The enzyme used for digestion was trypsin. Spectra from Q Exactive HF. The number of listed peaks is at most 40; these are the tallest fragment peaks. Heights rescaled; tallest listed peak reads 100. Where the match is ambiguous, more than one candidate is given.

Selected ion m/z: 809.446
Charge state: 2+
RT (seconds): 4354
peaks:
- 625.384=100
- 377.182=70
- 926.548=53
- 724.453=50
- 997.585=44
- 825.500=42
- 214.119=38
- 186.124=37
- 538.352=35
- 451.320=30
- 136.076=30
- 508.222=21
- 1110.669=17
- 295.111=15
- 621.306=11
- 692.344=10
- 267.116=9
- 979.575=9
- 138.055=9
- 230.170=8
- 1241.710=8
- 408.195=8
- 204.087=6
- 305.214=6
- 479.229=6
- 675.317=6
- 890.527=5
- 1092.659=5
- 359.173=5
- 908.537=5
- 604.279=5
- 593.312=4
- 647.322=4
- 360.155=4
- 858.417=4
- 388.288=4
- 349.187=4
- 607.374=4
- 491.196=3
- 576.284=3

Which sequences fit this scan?
NVYMLATTVSSK(tmtpro)
Certainty: secure, 99%

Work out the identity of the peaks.
625.384 [y(3)]; 377.182 [b(3)]; 926.548 [y(6)]; 724.453 [y(4)]; 997.585 [y(7)]; 825.500 [y(5)]; 214.119 [b(2)]; 186.124 [a(2)]; 538.352 [y(2)]; 451.320 [y(1)]; 136.076 [Imm-Y]; 508.222 [b(4)]; 1110.669 [y(8)]; 295.111 [int YM]; 621.306 [b(5)]; 692.344 [b(6)]; 267.116 [int YM-CO]; 979.575 [y(7)-H2O]; 1241.710 [y(9)]; 408.195 [int YML]; 305.214 [cleaved tag]; 479.229 [int YMLA]; 675.317 [b(6)-NH3]; 1092.659 [y(8)-H2O]; 359.173 [b(3)-H2O]; 908.537 [y(6)-H2O]; 604.279 [b(5)-NH3]; 593.312 [a(5)]; 360.155 [b(3)-NH3]; 349.187 [a(3)]; 607.374 [y(3)-H2O]; 491.196 [b(4)-NH3]

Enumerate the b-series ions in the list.
b2, b3, b4, b5 and b6.